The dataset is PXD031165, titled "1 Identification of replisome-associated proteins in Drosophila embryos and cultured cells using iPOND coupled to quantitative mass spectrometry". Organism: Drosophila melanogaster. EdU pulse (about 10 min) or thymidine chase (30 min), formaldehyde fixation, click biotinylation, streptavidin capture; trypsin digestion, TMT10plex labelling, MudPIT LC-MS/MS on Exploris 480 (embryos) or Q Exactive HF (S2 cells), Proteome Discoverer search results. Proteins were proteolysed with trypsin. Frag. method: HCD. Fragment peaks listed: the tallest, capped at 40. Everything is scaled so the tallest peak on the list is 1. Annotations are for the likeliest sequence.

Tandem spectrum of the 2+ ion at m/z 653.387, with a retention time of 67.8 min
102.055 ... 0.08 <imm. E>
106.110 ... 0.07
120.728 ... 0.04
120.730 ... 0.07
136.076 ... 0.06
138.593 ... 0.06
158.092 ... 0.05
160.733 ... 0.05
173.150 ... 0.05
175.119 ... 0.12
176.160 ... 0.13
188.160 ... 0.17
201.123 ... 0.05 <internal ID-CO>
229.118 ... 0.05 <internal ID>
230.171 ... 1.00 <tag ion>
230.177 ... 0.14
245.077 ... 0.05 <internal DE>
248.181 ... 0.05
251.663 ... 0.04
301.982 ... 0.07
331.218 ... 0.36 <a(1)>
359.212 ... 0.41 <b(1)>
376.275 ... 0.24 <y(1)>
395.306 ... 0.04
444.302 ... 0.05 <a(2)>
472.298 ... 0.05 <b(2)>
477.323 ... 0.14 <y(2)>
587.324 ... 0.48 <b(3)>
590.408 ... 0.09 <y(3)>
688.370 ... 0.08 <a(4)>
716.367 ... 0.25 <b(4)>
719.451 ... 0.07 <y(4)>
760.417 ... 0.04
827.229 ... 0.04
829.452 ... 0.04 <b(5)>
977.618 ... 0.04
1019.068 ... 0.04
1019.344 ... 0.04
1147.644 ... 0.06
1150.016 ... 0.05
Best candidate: [TMT6plex]-EIDEITK[TMT6plex] (0.99)
Modified residues: a TMT 6/10/11-plex tag on the N-terminus and a TMT 6/10/11-plex tag on K7
Elemental formula: C52[13C]8H102N10[15N]2O19
Bonds covered: 6 of 6
Protein match: Structural maintenance of chromosomes protein (glu, Q9U6I2)
Residues: 1010-1016
Residues whose order the peaks leave open: none